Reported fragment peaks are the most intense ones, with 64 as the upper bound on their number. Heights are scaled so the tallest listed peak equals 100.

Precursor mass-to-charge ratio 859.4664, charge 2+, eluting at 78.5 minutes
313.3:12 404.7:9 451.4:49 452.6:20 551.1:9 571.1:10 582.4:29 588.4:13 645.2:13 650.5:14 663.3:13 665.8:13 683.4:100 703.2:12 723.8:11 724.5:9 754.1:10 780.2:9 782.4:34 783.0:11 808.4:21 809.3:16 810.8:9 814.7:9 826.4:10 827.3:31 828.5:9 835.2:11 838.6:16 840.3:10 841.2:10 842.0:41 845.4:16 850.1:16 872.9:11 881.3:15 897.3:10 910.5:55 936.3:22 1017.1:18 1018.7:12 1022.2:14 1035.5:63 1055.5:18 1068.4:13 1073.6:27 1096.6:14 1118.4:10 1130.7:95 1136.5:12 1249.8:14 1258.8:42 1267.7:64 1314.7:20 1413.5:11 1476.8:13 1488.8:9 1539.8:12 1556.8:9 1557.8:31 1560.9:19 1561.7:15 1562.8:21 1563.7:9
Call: LQAFQGYQVTMK[TMTpro], high, 99%
Formula: C72[13C]7H125N17[15N]2O21S | Monoisotopic mass: 1716.9194 Da | Share of listed intensity explained: 52% | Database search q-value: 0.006 | Protein match: Ornithine transcarbamylase, mitochondrial (Otc, P11725) | Location: 278-289 | Stretches of unproven order: L1-Q2
Peak assignments: 313.3 (b_3+), 451.4 (y_1+), 452.6 (y_1+ isotope), 582.4 (y_2+), 588.4 (b_5+), 645.2 (b_6+), 683.4 (y_3+), 782.4 (y_4+), 808.4 (b_7+), 910.5 (y_5+), 936.3 (b_8+), 1035.5 (b_9+), 1073.6 (y_6+), 1130.7 (y_7+), 1136.5 (b_10+), 1258.8 (y_8+), 1267.7 (b_11+), 1476.8 (y_10+)

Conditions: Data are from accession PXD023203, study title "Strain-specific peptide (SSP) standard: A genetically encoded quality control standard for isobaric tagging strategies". The sample was obtained from Mus musculus. Experimental condition: material: liver; mixed channels: liver from 8 mouse strains (129S1/SvImJ, A/J, C57BL/6J, CAST/EiJ, NOD/ShiLtJ, NZO/HlLtJ, PWK/PhJ, WSB/EiJ). Enzymatic digestion was performed using trypsin. Peptides were fragmented with CID and the spectra were recorded on Orbitrap Eclipse. Expect fragment mass errors of up to 0.5 m/z.